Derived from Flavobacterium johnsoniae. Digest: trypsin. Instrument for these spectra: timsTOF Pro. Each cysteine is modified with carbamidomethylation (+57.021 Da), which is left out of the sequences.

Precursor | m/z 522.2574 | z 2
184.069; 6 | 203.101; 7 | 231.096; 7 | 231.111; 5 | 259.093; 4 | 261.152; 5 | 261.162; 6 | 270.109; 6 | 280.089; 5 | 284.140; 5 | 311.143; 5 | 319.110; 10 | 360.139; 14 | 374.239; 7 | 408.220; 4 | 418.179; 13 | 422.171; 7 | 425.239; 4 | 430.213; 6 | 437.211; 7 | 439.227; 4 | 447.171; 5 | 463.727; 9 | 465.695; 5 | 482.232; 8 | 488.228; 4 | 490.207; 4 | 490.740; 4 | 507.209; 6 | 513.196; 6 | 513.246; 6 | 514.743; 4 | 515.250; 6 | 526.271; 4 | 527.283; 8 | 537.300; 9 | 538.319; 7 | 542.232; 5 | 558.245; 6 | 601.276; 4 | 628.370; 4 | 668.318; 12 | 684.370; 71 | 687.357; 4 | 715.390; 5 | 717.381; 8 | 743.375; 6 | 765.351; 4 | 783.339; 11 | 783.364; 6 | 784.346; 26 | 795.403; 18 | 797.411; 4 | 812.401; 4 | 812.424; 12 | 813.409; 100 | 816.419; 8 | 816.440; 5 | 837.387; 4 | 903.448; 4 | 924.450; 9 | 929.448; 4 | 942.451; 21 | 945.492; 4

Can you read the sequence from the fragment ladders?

The neutral mass of the precursor (m/z 522.2574, 2+) is 1042.500 Da.

In the y series, reading runs from the C-terminus and begins at water plus a proton (19.018):
y 261.152: +242.134 = a gap, perhaps E + L/I, or K + N
y 374.239: +113.087 = L/I
y 537.300: +163.061 = Y
y 684.370: +147.070 = F
y 813.409: +129.039 = a gap consistent with E
y 942.451: +129.042 = E
Last y ion to MH+: 101.06 = T

Beginning at a proton (1.007), read the b ions from the N-terminus:
b2 231.096: +230.089 = a gap, perhaps E + T
b3 360.139: +129.043 = a gap consistent with E
b4 507.209: +147.070 = F

Putting the steps together: TE[gap 129.043]FYL[gap 242.134]. This is not a full sequence. Read L as L or I.

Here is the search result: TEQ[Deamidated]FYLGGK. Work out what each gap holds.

129.043: Q[Deamidated], 129.043 by calculation
242.134: GGK, 242.138 by calculation
Calculated mass 1042.497 Da; observed 1042.500 Da.

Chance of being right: 99%
Peak identities: 203.101 (a2) | 231.096 (b2) | 259.093 (int(EQ[Deamidated])) | 261.152 (y3) | 360.139 (b3) | 374.239 (y4) | 507.209 (b4) | 513.246 (parent-H2O++) | 537.300 (y5) | 684.370 (y6) | 765.351 (b6-H2O) | 813.409 (y7) | 924.450 (y8-H2O) | 942.451 (y8)